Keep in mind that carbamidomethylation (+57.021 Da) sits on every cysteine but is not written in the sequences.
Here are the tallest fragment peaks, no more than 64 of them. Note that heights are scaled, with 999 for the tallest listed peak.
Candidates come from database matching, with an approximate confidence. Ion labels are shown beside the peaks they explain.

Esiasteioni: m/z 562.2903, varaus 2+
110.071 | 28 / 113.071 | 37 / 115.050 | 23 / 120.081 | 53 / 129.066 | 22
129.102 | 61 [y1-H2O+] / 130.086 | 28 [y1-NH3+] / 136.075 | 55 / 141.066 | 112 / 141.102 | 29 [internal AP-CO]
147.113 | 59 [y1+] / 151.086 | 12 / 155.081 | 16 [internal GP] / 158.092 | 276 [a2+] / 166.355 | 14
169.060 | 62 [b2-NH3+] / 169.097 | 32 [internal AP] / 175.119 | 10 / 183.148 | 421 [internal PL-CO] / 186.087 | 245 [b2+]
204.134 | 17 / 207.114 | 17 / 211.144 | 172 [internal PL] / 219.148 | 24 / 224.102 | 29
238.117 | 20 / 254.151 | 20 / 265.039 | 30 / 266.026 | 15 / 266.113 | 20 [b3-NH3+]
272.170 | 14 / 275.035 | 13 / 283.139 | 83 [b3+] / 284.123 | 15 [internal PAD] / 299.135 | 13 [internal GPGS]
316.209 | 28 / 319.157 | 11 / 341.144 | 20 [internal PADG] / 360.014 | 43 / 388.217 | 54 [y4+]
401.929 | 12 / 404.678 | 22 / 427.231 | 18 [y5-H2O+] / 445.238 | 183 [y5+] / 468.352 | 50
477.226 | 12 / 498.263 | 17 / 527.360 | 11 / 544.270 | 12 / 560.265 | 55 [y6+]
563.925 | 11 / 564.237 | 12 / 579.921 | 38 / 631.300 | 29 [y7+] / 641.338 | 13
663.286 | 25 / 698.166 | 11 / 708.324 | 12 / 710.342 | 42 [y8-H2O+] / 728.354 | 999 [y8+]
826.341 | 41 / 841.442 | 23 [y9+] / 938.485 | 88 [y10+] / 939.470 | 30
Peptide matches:
1) NAPLPADGPGSK | 99%
PTMs: none
Molecular formula: C48H78N14O17
Mass error: -0.8 ppm
Order not fixed by the main ion series: N1-A2, P9-S11

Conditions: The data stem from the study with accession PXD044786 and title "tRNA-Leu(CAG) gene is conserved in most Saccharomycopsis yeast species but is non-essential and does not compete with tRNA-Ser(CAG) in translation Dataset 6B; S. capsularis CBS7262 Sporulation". The sample under study is from Saccharomycopsis capsularis. The study asks whether the tRNA-Leu(CAG) gene retained in Saccharomycopsis yeasts is used in translation, which would give Leu at CUG codons instead of the usual Ser. This dataset holds proteomes of sporulating Saccharomycopsis capsularis strain CBS7262 cells, analysed as fractionated peptides or whole cell lysate, to check the amino acid decoded at CUG sites. Proteins were proteolysed with trypsin. Run on Q Exactive. Where isotope peaks gave a fragment's charge, it was converted to its singly charged m/z.